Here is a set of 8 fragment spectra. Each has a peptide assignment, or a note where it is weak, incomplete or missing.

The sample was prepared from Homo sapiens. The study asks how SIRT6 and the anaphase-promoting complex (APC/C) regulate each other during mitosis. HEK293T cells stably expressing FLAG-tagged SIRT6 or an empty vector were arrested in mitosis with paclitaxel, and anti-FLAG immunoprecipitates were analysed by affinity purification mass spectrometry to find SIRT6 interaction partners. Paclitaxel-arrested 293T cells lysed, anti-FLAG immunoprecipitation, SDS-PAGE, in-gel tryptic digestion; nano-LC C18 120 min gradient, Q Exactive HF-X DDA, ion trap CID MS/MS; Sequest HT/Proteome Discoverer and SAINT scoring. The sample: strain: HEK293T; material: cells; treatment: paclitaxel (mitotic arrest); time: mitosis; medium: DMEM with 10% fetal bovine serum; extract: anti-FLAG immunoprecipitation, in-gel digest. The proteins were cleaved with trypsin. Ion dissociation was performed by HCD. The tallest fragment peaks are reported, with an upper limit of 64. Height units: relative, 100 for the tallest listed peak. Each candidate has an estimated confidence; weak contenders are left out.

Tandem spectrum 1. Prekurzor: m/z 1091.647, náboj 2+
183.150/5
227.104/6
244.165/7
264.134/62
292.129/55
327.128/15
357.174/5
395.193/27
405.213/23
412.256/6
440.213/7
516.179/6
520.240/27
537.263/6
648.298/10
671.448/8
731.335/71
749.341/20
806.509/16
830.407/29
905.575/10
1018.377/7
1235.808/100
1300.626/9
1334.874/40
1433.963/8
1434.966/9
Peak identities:
ion	m/z
y(7)	671.448
y(12)	1235.808
y(13)	1334.874
b(2)	292.129
b(3)	405.213
b(4)	520.240
b(5)	648.298
b(6)	749.341
b(6)-H2O	731.335
b(7)-H2O	830.407
a(2)	264.134
internal LDQ	357.174
internal LLQG	412.256
Suggested sequence: [+57.0215]-AYLDQTVVPILLQGLAVLAK
Match confidence: possible
Measured neutral mass: 2181.279 Da

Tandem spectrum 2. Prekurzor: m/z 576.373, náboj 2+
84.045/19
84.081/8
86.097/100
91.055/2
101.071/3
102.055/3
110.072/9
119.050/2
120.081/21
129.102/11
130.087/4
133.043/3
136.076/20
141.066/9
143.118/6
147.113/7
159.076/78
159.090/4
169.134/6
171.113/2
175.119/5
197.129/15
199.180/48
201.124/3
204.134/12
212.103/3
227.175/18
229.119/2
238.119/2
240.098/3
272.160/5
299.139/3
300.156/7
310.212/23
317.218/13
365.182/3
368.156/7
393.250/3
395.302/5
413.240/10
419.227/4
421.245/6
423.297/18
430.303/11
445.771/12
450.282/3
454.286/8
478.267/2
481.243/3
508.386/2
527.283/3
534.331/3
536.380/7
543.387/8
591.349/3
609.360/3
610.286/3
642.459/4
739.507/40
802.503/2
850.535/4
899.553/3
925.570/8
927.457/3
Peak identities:
ion	m/z
y(1)	147.113
y(2)	204.134
y(3)	317.218
y(4)	430.303
y(5)	543.387
y(6)	642.459
y(7)	739.507
y(8)	925.570
b(2)	227.175
b(3)	413.240
b(5)	609.360
y(1)-H2O	129.102
y(1)-NH3	130.087
y(8)-H2O++	454.286
b(5)-H2O	591.349
a(2)	199.180
internal LG-CO	143.118
internal PV-CO	169.134
internal LG	171.113
internal PV	197.129
internal LE[+57.0215]-CO	272.160
internal LE[+57.0215]	300.156
internal PVL	310.212
internal PVLL	423.297
internal PVLLL	536.380
imm K-NH3	84.081
imm L/I	86.097
Suggested sequence: LLE[+57.0215]PVLLLGK
Match confidence: likely
Also possible: [+57.0215]-LLEPVLLLGK (unlikely)
Organism: Homo sapiens
Measured neutral mass: 1150.731 Da

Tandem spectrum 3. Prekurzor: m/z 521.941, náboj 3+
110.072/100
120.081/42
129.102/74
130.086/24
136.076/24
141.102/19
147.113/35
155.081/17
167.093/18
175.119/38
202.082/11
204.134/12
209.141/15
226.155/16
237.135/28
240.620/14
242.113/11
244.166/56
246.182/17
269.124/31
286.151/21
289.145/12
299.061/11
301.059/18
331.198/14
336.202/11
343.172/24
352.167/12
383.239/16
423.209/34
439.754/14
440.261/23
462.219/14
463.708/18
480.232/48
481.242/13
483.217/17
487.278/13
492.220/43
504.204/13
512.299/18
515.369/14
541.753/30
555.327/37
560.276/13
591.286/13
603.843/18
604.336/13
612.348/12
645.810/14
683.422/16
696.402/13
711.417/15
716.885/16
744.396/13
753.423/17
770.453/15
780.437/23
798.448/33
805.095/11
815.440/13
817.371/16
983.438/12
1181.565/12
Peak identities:
ion	m/z
y(1)	147.113
y(2)	246.182
y(3)	383.239
y(6)	696.402
b(2)	286.151
b(3)	480.232
b(3)++	240.620
b(4)++	289.145
b(8)	983.438
b(8)++	492.220
b(9)++	541.753
b(10)	1181.565
b(10)++	591.286
y(1)-H2O	129.102
y(1)-NH3	130.086
b(2)-NH3	269.124
b(3)-H2O	462.219
b(6)-H2O++	352.167
b(8)-H2O++	483.217
internal PGS	242.113
internal VVH	336.202
imm H	110.072
imm F	120.081
Suggested sequence: ERH[+57.0215]PGSFDVVHVK
Match confidence: likely
Measured neutral mass: 1562.801 Da

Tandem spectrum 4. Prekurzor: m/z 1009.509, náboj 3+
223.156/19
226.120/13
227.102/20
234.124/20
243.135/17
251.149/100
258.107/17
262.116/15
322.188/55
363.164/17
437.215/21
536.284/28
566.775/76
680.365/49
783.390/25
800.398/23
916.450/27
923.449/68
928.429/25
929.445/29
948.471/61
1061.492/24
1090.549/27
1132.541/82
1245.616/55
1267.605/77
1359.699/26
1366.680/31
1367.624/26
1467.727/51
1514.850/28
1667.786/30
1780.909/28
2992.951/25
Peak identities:
ion	m/z
y(5)	680.365
y(7)	923.449
y(10)	1267.605
y(11)	1366.680
y(12)	1467.727
y(14)	1667.786
y(15)	1780.909
b(2)	251.149
b(3)	322.188
b(4)	437.215
b(5)	536.284
b(7)	800.398
b(9)	1061.492
b(10)	1132.541
b(10)++	566.775
b(11)	1245.616
y(9)-NH3	1090.549
b(8)-H2O	929.445
a(2)	223.156
internal IE	243.135
internal TFN	363.164
Suggested sequence: LHADVYTFNALIEATVC[+57.0215]AINEKFEEK as its M+1 isotope
Match confidence: confident
Mods: carbamidomethylation on C17
Molecular formula: C136H209N33O43S
Calculated mass: 3024.4903 Da
Bonds covered: 14 of 25
Organism: Homo sapiens
Measured neutral mass: 3025.505 Da (M+1 peak)

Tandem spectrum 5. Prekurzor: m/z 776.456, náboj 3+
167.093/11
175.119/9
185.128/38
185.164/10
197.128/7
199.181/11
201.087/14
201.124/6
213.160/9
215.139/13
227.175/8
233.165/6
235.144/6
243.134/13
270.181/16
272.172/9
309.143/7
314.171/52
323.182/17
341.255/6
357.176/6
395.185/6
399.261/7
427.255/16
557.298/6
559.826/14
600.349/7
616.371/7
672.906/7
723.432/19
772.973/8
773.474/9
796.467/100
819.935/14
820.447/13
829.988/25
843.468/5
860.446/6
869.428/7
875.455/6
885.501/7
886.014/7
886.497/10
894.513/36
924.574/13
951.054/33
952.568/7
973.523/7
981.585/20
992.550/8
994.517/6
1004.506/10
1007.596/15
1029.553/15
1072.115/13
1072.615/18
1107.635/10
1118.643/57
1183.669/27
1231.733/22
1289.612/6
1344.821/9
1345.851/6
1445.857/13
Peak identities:
ion	m/z
y(1)	175.119
y(2)	272.172
y(5)	600.349
y(7)	796.467
y(8)	981.585
y(9)	1118.643
y(9)++	559.826
y(10)	1231.733
y(10)++	616.371
y(11)	1344.821
y(11)++	672.906
y(12)	1445.857
y(12)++	723.432
y(13)++	772.973
y(14)++	829.988
y(15)++	894.513
y(16)++	951.054
y(17)++	1007.596
y(18)++	1072.115
y(19)++	1107.635
b(2)	185.128
b(3)	314.171
b(4)	427.255
y(15)-H2O++	885.501
a(4)	399.261
internal PV	197.128
internal LL-CO	199.181
internal AE	201.087
internal VT	201.124
internal TL	215.139
internal LL	227.175
internal EL	243.134
internal HK[+57.0215]	323.182
internal LEN	357.176
y(13)++ M+1	773.474
y(18)++ M+1	1072.615
Suggested sequence: IAELLENVTLIHK[+57.0215]PVSLQPR
Match confidence: possible
Also possible: IAELLENVTLIH[+57.0215]KPVSLQPR (unlikely)
Measured neutral mass: 2326.346 Da

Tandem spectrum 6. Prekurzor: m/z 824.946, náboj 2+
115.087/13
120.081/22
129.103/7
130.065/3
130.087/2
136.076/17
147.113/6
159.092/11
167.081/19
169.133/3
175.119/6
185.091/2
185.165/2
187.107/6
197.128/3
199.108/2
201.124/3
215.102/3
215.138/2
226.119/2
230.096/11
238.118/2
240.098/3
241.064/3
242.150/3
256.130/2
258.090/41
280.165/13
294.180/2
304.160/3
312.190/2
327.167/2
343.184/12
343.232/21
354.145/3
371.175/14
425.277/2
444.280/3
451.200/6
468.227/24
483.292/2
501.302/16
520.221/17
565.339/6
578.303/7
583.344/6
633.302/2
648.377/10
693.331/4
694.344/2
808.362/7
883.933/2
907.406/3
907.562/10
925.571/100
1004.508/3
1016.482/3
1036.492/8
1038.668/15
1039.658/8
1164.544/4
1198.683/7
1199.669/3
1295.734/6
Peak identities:
ion	m/z
y(1)	147.113
y(3)	343.232
y(4)	444.280
y(5)	501.302
y(9)	925.571
y(11)	1198.683
y(12)	1295.734
y(12)++	648.377
b(2)	241.064
b(3)	354.145
b(4)	451.200
y(1)-H2O	129.103
y(1)-NH3	130.087
y(5)-H2O	483.292
y(9)-H2O	907.562
internal GTP-H2O	238.118
internal GTP	256.130
internal IPT-H2O	294.180
internal IPT	312.190
internal LPC[+57.0215]	371.175
internal IPTL	425.277
internal PLPC[+57.0215]	468.227
internal PTLIGT	583.344
Suggested sequence: C[+39.9949]PLPC[+57.0215]IPTLIGTPVK
Match confidence: likely
Measured neutral mass: 1647.877 Da

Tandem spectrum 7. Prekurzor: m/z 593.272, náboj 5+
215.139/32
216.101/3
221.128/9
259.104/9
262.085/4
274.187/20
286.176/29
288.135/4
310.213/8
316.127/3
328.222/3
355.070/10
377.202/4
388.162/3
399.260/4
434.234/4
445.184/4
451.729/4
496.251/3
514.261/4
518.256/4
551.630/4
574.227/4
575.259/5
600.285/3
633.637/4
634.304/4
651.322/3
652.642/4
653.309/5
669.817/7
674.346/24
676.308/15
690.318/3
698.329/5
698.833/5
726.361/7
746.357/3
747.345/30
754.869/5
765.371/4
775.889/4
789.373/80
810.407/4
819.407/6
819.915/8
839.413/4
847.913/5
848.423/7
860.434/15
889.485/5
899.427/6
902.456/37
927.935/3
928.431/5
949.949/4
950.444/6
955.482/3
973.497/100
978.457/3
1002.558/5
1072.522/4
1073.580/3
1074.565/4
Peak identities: -
Suggested sequence: none found
Measured neutral mass: 2961.324 Da

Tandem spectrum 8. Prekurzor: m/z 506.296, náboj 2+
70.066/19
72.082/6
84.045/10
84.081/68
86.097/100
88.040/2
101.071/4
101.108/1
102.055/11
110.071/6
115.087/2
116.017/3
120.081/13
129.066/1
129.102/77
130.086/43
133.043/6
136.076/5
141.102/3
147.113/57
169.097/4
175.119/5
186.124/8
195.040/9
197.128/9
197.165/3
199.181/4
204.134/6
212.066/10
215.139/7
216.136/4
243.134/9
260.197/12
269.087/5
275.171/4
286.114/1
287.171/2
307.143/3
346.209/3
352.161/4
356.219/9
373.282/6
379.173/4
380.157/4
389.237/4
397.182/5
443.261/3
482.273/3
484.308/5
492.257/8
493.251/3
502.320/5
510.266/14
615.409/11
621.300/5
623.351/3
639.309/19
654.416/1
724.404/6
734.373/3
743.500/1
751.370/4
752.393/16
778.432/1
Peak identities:
ion	m/z
y(1)	147.113
y(2)	260.197
y(3)	373.282
y(4)	502.320
y(5)	615.409
y(6)	743.500
b(2)	212.066
b(3)	269.087
b(4)	397.182
b(5)	510.266
b(6)	639.309
b(7)	752.393
y(1)-H2O	129.102
y(1)-NH3	130.086
y(4)-H2O	484.308
b(2)-NH3	195.040
b(4)-H2O	379.173
b(4)-NH3	380.157
b(5)-H2O	492.257
b(6)-H2O	621.300
a(5)	482.273
internal GK	186.124
internal IE-CO	215.139
internal IE	243.134
internal IEL	356.219
imm E-H2O	84.045
imm K-NH3	84.081
imm L/I	86.097
imm K	101.108
imm E	102.055
Suggested sequence: N[-17.0265]NGKIELIK
Match confidence: unlikely
Also possible: NN[-17.0265]GKIELIK (unlikely)
Measured neutral mass: 1010.577 Da